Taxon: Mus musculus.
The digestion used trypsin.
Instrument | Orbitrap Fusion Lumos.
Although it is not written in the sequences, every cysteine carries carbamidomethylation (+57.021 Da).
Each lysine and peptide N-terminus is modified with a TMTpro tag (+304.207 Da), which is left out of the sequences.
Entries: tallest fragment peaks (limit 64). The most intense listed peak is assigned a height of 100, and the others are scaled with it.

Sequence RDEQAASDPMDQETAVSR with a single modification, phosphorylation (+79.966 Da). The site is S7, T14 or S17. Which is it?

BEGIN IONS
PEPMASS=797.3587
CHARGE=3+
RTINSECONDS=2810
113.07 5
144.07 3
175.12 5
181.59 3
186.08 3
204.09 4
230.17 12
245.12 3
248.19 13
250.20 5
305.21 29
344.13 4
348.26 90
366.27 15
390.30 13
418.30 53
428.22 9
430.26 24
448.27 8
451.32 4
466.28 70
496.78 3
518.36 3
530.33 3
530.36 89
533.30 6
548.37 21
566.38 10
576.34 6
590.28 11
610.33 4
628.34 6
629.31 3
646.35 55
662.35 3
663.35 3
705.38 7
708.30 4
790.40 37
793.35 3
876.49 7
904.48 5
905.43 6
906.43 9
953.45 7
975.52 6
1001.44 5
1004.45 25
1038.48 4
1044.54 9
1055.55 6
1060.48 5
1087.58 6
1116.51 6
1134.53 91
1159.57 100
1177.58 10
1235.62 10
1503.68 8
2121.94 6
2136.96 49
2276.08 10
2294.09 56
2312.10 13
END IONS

S7 is the modified position, so the peptide reads RDEQAAS[Phospho]DPMDQETAVSR. Take y5 at 533.30, y7 at 790.40 and y8 at 905.43: this evidence fits S7 and not T14. The signal assigned to y5 at 533.30, y7 at 790.40 and y8 at 905.43 is compatible with S7 and not with S17.

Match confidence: very high, 99%
Assignments:
1159.57: b8-H3PO4
790.40: y7
305.21: tag ion
1044.54: b7-H3PO4
705.38: b3
876.49: a5
533.30: y5
576.34: b2
905.43: y8
975.52: b6
904.48: b5
175.12: y1
662.35: y6
245.12: y2-NH3